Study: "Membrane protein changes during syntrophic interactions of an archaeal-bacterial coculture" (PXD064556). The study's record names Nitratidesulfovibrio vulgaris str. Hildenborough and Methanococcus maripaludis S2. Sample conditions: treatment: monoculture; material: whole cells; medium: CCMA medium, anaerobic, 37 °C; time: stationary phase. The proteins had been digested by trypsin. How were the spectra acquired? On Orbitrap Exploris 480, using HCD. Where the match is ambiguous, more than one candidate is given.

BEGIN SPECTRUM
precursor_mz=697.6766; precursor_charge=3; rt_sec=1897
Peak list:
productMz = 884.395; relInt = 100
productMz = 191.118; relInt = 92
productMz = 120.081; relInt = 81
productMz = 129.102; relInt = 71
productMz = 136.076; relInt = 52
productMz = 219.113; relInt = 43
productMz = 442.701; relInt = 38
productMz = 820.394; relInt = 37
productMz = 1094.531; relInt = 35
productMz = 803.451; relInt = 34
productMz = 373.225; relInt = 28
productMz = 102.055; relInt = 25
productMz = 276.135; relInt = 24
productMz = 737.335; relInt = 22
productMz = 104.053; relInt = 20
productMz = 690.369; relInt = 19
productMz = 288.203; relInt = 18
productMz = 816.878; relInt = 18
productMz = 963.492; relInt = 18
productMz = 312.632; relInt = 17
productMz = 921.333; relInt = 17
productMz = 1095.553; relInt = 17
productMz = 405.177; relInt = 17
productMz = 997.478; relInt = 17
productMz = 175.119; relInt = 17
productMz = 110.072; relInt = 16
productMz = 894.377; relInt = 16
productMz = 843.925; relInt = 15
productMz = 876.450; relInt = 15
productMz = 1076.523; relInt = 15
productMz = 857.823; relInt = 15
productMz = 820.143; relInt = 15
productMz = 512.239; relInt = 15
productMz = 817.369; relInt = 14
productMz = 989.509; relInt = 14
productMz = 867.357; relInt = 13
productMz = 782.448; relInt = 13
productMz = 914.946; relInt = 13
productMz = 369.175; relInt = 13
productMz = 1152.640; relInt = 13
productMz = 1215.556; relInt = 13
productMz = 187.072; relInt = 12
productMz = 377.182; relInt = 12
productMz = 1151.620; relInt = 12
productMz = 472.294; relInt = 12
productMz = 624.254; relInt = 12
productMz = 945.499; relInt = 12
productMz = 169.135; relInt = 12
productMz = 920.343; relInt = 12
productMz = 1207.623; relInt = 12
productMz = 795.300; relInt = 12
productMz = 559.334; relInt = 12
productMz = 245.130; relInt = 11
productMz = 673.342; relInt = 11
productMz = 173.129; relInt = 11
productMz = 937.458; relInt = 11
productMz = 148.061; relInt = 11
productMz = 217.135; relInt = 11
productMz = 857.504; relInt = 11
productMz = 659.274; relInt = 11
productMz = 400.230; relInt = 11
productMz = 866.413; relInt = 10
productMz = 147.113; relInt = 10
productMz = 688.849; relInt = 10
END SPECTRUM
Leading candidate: AFGEPFKVSMLPQM(+15.99)HNLE (confidence 0.99)
Molecular formula: C94H143N23O27S2 | Precursor error: +5.5 ppm | Backbone bonds with an ion: 10 of 17 | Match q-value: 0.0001 | Source protein: Uracil phosphoribosyltransferase (upp, Q6LZE9) | Residues: 214-231 | Protein's organism: Methanococcus maripaludis | Observed mass: 2090.008 Da | Order not fixed by the main ion series: A1-F2, P5-V8, P12-Q13, H15-L17
Marked peaks: {"102.055": "imm E", "104.053": "imm M", "110.072": "imm H", "120.081": "imm F", "148.061": "y1", "187.072": "internal-GE", "191.118": "a2", "217.135": "internal-PF-CO", "219.113": "b2", "245.130": "internal-PF", "276.135": "b3", "373.225": "internal-PFK", "377.182": "a4", "405.177": "b4", "442.701": "y7^2", "472.294": "internal-PFKV", "512.239": "y4", "624.254": "internal-PQM(+15.99)HN", "659.274": "y5", "690.369": "internal-PFKVSM", "737.335": "internal-PQM(+15.99)HNL", "820.394": "y7-CH4SO", "843.925": "y14^2", "867.357": "y7-NH3", "876.450": "b8", "884.395": "y7", "945.499": "b9-H2O", "963.492": "b9", "997.478": "y8", "1076.523": "b10-H2O", "1094.531": "b10", "1207.623": "b11", "1215.556": "y10"}